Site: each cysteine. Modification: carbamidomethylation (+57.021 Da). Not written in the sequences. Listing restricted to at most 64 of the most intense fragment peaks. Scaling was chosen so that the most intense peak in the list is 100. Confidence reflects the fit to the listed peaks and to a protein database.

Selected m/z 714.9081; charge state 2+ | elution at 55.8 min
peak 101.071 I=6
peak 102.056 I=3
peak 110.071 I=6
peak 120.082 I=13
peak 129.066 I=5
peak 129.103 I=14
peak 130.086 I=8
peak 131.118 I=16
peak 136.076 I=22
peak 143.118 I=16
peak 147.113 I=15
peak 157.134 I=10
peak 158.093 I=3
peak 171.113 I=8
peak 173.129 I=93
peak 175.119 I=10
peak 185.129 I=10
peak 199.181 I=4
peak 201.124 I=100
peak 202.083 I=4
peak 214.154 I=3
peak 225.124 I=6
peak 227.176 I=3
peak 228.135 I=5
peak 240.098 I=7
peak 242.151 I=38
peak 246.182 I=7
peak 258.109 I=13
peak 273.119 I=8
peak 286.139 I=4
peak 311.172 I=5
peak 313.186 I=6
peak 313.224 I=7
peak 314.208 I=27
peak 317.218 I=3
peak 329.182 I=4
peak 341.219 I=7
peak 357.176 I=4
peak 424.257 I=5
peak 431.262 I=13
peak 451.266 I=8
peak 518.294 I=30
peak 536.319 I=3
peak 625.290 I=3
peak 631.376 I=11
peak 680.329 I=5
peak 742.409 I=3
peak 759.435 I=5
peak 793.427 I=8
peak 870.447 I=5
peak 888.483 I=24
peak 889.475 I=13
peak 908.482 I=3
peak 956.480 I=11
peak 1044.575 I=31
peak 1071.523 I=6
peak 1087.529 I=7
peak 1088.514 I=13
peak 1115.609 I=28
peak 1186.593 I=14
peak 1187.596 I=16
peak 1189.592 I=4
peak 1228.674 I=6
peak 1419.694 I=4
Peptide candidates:
1. SLLAGVEQISNAVK (prob. 0.99)
Modified residues: none
Formula: C62H109N17O21
Explained intensity: 65%
Cleavages seen: 11 of 13
Measured neutral mass: 1427.802 Da
Order not fixed by the main ion series: S1-L2, G5-V6
Peaks accounted for:
| m/z | ion |
|---|---|
| 101.07 | Imm-Q |
| 102.06 | Imm-E |
| 129.07 | int. AG |
| 129.10 | y1-H2O |
| 130.09 | y1-NH3 |
| 147.11 | y1 |
| 157.13 | int. LA-CO |
| 173.13 | a2 |
| 185.13 | int. LA |
| 199.18 | int. LL-CO |
| 201.12 | b2 |
| 202.08 | int. SN |
| 227.18 | int. LL |
| 228.14 | int. AGV |
| 240.10 | int. EQ-H2O |
| 246.18 | y2 |
| 258.11 | int. EQ |
| 273.12 | int. SNA |
| 286.14 | int. GVE |
| 311.17 | int. QIS-H2O |
| 314.21 | b3 |
| 317.22 | y3 |
| 329.18 | int. QIS |
| 341.22 | int. LAGV |
| 424.26 | b5-H2O |
| 431.26 | y4 |
| 518.29 | y5 |
| 631.38 | y6 |
| 742.41 | y7-NH3 |
| 759.44 | y7 |
| 888.48 | y8 |
| 1044.58 | y10 |
| 1115.61 | y11 |
| 1228.67 | y12 |
Apparently also in the isolation window: GLADYDSAVFLTR (2+, m/z 714.37): b2 171.11, y1 175.12, b3 242.15, b4 357.18, y4 536.32, y8 908.48

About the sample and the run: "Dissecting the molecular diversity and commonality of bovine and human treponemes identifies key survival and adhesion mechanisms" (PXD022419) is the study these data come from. Sample details: organism: Treponema pedis; material: cell pellet. Digestion was done with trypsin. What were the spectra measured on? Q Exactive.